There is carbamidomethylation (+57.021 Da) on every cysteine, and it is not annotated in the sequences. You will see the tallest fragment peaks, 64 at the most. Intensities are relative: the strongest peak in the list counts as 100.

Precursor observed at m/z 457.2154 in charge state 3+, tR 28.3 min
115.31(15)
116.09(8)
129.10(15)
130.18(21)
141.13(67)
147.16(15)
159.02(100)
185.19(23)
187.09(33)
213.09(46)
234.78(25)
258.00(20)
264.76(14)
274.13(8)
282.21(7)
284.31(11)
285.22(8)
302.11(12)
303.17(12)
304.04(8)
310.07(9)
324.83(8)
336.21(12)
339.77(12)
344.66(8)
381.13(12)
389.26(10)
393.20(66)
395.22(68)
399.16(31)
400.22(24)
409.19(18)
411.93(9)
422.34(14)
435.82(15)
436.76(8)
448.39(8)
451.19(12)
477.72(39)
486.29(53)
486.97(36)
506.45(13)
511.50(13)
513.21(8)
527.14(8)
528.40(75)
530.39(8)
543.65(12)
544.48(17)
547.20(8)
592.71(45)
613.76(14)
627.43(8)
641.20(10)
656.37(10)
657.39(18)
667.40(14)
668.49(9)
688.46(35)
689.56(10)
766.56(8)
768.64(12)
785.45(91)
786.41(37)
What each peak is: 147.16 y1 +K | 528.40 y4 +PQR | 264.76 y4 2+ | 688.46 y5 +C | 344.66 y5 2+ | 785.45 y6 +P | 393.20 y6 2+ | 486.29 y7 2+ +W | 324.83 y7 3+ | 592.71 y9 2+ +PD | 395.22 y9 3+ | 187.09 b2 +AD | 399.16 b4 +PD | 129.10 y1-H2O | 284.31 b5-H2O 2+ or b3 | 689.56 y5 iso1 | 786.41 y6 iso1
Peptide: ADPDWPCPQRK
Est. probability: 99%
Other contenders: none
PTMs: only the fixed ones; Elemental formula: C59H88N18O18S; Calculated mass: 1368.6245 Da; Error: -0.1 ppm; Bond coverage: 6 of 10

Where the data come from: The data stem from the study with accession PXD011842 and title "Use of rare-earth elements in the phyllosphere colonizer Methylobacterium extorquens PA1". Species of origin: Methylorubrum extorquens PA1. Sample details: strain: PA1; material: bacterial cells; setting: in planta (Arabidopsis thaliana phyllosphere). Protein digestion was performed with trypsin. The peptide ions were fragmented by HCD; the mass spectrometer was Orbitrap Fusion. Fragment masses are of low resolution, good to about 0.5 m/z.